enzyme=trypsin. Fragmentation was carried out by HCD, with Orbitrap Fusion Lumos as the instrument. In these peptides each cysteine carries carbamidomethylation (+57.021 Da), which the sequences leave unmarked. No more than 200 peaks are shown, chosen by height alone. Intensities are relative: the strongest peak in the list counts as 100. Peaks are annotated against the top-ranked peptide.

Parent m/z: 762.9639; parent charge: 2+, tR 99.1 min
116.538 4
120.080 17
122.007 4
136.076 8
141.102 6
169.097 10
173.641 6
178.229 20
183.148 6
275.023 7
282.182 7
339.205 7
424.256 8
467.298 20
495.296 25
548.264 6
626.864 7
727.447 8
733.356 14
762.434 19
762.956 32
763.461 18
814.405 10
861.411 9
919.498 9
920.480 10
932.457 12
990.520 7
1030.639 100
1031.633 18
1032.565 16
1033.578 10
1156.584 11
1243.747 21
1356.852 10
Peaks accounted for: [(467.30, "y9^2"), (1030.64, "y10 +P"), (1243.75, "y13 +GGV"), (727.45, "y15^2 +PL"), (169.10, "b2 +AP"), (282.18, "b3 +L"), (339.21, "b4 +G"), (495.30, "b6 +GV"), (141.10, "a2"), (424.26, "int PLGGV"), (120.08, "Imm-F"), (1031.63, "y10 iso1")]
Leading candidate: APLGGVPGLVLLFSGK
Confidence: very likely
Lower-ranked matches: n/a
Modified residues: none; Chemical formula: C73H121N17O18; Calculated monoisotopic mass: 1523.9076 Da; Explained intensity: 49%; Measured neutral mass: 1523.913 Da; Residues the ladder does not order: G5-V6, G8-K16